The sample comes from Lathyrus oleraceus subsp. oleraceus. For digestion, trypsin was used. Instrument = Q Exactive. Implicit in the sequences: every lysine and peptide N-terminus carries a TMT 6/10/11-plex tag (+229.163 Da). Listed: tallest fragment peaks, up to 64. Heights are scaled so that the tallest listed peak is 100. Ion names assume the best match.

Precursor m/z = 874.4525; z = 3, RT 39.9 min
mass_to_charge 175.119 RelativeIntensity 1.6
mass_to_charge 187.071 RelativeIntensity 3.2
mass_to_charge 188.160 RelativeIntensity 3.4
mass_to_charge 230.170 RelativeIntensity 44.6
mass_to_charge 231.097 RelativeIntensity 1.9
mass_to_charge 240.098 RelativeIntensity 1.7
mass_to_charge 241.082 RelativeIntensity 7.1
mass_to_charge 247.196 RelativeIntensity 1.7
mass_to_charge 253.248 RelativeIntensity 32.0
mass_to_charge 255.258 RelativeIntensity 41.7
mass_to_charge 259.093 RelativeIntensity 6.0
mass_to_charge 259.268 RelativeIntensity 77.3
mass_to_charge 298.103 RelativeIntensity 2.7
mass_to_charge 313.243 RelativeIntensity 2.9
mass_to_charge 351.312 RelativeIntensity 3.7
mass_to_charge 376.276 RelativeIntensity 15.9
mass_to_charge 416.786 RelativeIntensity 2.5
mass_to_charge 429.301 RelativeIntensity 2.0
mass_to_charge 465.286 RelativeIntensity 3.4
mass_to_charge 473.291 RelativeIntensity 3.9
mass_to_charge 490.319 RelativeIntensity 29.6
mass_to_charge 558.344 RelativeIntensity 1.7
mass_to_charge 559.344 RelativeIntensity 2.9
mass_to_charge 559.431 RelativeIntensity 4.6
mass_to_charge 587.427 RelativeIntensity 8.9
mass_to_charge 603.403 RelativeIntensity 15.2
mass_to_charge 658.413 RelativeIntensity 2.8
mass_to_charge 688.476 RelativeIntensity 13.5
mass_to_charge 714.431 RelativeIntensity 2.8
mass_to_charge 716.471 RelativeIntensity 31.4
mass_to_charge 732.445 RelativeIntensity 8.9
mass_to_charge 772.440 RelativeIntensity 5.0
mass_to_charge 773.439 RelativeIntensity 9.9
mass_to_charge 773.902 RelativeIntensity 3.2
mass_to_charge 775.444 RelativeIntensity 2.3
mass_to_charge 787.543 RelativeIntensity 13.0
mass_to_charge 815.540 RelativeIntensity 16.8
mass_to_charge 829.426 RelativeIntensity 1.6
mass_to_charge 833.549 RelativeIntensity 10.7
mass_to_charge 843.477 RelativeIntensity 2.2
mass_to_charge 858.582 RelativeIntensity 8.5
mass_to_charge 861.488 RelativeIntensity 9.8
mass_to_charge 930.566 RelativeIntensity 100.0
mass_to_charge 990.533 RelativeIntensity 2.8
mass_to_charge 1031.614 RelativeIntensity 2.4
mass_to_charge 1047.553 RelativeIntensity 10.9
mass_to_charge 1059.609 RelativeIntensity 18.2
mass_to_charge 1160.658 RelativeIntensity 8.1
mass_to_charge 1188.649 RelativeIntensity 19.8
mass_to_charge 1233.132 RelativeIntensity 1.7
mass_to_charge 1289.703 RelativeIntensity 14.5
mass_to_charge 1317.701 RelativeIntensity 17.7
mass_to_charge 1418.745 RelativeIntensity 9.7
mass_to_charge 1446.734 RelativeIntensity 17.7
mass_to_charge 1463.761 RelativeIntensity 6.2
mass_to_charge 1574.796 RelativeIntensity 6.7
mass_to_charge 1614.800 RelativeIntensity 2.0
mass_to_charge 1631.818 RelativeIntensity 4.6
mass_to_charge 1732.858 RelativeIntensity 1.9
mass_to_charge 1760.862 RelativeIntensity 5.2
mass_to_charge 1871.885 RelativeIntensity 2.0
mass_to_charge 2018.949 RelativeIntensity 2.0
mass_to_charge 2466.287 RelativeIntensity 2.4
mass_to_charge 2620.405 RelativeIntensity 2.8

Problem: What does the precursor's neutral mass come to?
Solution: Taking the proton mass 1.00728 off the m/z and then multiplying by 3 gives 2620.336 Da.

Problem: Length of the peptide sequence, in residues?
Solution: Peptide length = 16 residues.

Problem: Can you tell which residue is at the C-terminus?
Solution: The residue is lysine (K).

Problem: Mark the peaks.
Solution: 376.276 = y(1), 490.319 = y(2), 603.403 = y(3), 732.445 = y(4), 861.488 = y(5), 990.533 = y(6), 1047.553 = y(7), 587.427 = b(1), 716.471 = b(2), 815.540 = b(3), 930.566 = b(4), 1059.609 = b(5), 1188.649 = b(6), 1317.701 = b(7), 1446.734 = b(8), 1574.796 = b(9), 1631.818 = b(10), 1760.862 = b(11), 2018.949 = b(13), 473.291 = y(2)-17, 714.431 = y(4)-18, 843.477 = y(5)-18, 1614.800 = b(10)-17, 1871.885 = b(12)-18, 559.431 = a(1), 688.476 = a(2), 787.543 = a(3), 1031.614 = a(5), 1160.658 = a(6), 1289.703 = a(7), 1418.745 = a(8), 1732.858 = a(11), 187.071 = GE internal, 231.097 = EE-28 internal, 241.082 = EE-18 internal, 259.093 = EE internal, 230.170 = intact tag

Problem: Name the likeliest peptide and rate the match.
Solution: KEVDEEEEQGEEEINK
ID confidence: 99%

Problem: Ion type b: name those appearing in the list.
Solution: b1, b2, b3, b4, b5, b6, b7, b8, b9, b10, b11 and b13.

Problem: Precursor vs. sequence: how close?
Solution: We calculate m/z 874.4514, so the error is +1.2 ppm.

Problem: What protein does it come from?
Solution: Cupin type-1 domain-containing protein (KIW84_055587, A0A9D4WZ10, Pisum sativum), residues 335 to 350.

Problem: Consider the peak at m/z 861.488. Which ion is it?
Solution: That peak, m/z 861.488, is y(5): the last 5 residues (EEINK), charge 1+.